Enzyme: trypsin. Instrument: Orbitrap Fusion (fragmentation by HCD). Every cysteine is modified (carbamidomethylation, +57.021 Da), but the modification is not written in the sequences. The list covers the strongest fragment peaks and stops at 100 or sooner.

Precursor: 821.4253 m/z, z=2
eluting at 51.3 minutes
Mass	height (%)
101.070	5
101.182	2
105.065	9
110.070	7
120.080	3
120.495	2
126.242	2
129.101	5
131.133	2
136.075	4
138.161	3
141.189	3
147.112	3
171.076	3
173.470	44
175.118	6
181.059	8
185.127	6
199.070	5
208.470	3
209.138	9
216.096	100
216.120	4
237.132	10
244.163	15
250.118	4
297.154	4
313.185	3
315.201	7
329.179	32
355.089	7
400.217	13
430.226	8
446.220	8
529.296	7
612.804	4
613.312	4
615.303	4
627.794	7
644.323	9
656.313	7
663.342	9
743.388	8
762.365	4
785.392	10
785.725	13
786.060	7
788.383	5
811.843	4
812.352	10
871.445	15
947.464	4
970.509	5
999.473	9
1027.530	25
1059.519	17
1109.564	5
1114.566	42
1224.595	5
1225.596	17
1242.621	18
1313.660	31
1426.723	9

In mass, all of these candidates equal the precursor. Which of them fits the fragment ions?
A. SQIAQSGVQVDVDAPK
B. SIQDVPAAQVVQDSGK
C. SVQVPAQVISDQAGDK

It is A, SQIAQSGVQVDVDAPK.

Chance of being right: 99%
Peaks accounted for:
101.070  immonium Q
129.101  y1-H2O
147.112  y1
185.127  internal-IA
199.070  b2-NH3
216.096  b2
244.163  y2
313.185  internal-QIA
315.201  y3
329.179  b3
400.217  b4
430.226  y4
529.296  y5
612.804  y12-H2O^2
615.303  b6
644.323  y6
743.388  y7
871.445  y8
970.509  y9
1027.530  y10
1114.566  y11
1225.596  y12-NH3
1242.621  y12
1313.660  y13